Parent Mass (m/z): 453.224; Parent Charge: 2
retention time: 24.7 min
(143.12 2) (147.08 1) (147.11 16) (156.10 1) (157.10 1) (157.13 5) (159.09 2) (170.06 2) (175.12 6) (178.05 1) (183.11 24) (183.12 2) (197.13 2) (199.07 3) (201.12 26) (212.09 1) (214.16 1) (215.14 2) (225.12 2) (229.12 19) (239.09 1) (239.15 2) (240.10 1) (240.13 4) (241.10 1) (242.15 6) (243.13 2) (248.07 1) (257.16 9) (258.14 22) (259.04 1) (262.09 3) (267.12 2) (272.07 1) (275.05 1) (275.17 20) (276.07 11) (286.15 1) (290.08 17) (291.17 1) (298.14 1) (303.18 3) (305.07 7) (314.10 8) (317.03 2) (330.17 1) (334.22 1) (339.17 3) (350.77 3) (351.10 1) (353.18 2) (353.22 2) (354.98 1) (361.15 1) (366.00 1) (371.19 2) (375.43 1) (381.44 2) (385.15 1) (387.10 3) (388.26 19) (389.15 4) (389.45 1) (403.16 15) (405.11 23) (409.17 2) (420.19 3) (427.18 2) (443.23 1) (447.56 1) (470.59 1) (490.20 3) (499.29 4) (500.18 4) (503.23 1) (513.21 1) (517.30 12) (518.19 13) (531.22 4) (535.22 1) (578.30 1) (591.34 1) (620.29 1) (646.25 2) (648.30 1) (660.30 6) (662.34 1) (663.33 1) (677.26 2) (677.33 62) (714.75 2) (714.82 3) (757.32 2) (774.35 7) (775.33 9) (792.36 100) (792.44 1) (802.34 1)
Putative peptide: LDC(+57.02)ELQK
Certainty: 99%
Mods: carbamidomethylation on C3; Elemental formula: C37H64N10O14S; Precursor neutral mass: 904.433 Da
Peak assignments:
y1: 147.11
a2: 201.12
int LQ-28: 214.16
int EL-28: 215.14
int EL-18: 225.12
b2: 229.12
int LQ: 242.15
int EL: 243.13
int DC(+57.02)-28: 248.07
y2-18: 257.16
y2-17: 258.14
int C(+57.02)E-28: 262.09
int C(+57.02)E-18: 272.07
y2: 275.17
int DC(+57.02): 276.07
int C(+57.02)E: 290.08
y5-18^2: 330.17
y5^2: 339.17
int ELQ-18: 353.18
a3: 361.15
int ELQ: 371.19
int C(+57.02)EL-18: 385.15
int DC(+57.02)E-18: 387.10
y3: 388.26
b3: 389.15
int C(+57.02)EL: 403.16
int DC(+57.02)E: 405.11
a4: 490.20
y4-18: 499.29
b4-18: 500.18
y4: 517.30
b4: 518.19
int C(+57.02)ELQ: 531.22
y5-17: 660.30
y5: 677.33
y6-18: 774.35
y6-17: 775.33
y6: 792.36

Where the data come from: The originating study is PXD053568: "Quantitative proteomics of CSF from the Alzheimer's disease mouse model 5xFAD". Biological source: Mus musculus. Conditions of this sample: material: cerebrospinal fluid. The protease used was trypsin. Setup: Q Exactive HF, HCD.